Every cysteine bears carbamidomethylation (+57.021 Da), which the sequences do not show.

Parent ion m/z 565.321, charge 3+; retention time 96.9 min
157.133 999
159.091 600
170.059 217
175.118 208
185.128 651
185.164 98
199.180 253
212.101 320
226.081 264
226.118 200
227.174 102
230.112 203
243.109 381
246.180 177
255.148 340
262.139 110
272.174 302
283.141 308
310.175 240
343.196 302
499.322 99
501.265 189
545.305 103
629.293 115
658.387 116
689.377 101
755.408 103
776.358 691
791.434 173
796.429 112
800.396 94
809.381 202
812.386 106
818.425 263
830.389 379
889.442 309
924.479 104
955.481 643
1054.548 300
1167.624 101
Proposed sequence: LAGTALLVHETVDQVK (confidence 99%)
Molecular formula: C75H128N20O24
Calculated mass: 1692.9410 Da
Matched intensity: 39%
Bonds covered: 8 of 15
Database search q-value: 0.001
Order not fixed by the main ion series: L1-A2, G3-T4, A5-L6, T11-Q14, V15-K16
Peaks accounted for: 157.133 = a2+, 185.128 = b2+, 212.101 = internal AGT-H2O, 230.112 = internal AGT, 246.180 = y2+, 343.196 = b4+, 689.377 = y6+, 755.408 = y14++, 818.425 = y7+, 955.481 = y8+, 1054.548 = y9+, 1167.624 = y10+

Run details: Proteins were proteolysed with trypsin. The instrument used was Q Exactive.